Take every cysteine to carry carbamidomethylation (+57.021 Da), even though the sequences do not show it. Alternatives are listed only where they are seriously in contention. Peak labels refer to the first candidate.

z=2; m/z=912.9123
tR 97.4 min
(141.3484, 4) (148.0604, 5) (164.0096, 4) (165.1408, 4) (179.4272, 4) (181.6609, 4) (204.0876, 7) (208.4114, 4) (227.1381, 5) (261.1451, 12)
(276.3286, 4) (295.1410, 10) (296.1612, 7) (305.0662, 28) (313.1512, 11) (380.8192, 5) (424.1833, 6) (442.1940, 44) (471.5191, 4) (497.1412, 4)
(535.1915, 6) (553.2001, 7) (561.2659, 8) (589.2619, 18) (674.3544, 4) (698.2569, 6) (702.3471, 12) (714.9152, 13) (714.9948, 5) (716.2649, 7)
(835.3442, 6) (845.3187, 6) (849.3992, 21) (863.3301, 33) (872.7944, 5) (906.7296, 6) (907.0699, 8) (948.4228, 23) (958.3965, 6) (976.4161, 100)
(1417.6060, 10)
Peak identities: y1 +E = 148.0604, y2 +L = 261.1451, y7 = 849.3992, b6 = 553.2001, b7 +Y = 716.2649, b8 +F = 863.3301, b9 +I = 976.4161, b13 = 1417.6060, b6-H2O = 535.1915, b7-H2O = 698.2569, b8-H2O = 845.3187, b9-H2O = 958.3965, a9 = 948.4228, PSQ-H2O internal = 295.1410, PSQ internal = 313.1512, PSQE internal = 442.1940, PSQEF internal = 589.2619, PSQEFL internal = 702.3471
Possible peptides:
- HGAGDDYFIPSQEFLE - 0.90
Modified residues: none; Formula: C83H113N19O28; Intensity explained: 69%; Source protein: SPARC-like protein 1 (Sparcl1, P70663); Residues: 343-358; Organism: Mus musculus; Cleavage: one end was not made by the enzyme; Stretches of unproven order: H1-D6, P10-E13

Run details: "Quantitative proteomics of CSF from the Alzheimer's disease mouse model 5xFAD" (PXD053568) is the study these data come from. The sample analysed here came from Mus musculus. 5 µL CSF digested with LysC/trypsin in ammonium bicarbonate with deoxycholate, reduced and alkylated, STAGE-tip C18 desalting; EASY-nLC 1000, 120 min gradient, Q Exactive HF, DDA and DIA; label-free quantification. Sample details: material: cerebrospinal fluid. The peptides come from proteins digested with trypsin. Instrument: Q Exactive HF (fragmentation by HCD).